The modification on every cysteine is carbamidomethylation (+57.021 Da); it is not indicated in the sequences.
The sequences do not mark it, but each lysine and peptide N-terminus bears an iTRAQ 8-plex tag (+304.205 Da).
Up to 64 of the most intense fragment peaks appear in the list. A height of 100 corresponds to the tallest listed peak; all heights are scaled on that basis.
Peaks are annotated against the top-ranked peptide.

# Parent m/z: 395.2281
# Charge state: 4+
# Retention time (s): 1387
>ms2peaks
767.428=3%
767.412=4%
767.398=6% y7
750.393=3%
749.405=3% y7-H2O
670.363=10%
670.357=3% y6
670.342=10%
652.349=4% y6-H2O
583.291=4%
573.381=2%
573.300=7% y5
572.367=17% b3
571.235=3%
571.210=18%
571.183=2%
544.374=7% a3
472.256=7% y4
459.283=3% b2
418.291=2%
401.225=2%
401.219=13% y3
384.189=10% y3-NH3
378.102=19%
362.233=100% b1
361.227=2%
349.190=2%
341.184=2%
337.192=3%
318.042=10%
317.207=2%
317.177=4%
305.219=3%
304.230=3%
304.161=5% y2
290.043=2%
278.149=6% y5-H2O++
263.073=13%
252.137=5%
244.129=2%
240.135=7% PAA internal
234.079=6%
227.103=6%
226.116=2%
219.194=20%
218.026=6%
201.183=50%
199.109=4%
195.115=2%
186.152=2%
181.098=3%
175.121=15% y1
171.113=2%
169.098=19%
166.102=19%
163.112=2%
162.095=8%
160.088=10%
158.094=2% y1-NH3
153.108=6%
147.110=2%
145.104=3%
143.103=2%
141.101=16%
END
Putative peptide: GPLPAAPPTAPER
Chance of being right: 99%
PTMs: only the fixed ones; Theoretical neutral mass: 1576.8880 Da; Precursor mass error: -3.0 ppm; Backbone bonds with an ion: 10 of 12; From protein: Reticulon-4 (Rtn4, Q99P72); Species: Mus musculus; Order not fixed by the main ion series: P4-A6

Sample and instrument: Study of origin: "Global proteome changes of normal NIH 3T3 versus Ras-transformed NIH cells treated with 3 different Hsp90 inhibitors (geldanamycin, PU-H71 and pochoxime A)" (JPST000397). Derived from Mus musculus. Sample conditions: material: cultured fibroblast cells; time: 24 h treatment; medium: DMEM with 10% fetal bovine serum; mixed in run: normal NIH-3T3 and Ras-transformed NIH-3T3 cells treated with vehicle (DMSO), geldanamycin, PU-H71 or pochoxime A. The protease used was trypsin. What were the spectra measured on? TripleTOF 5600.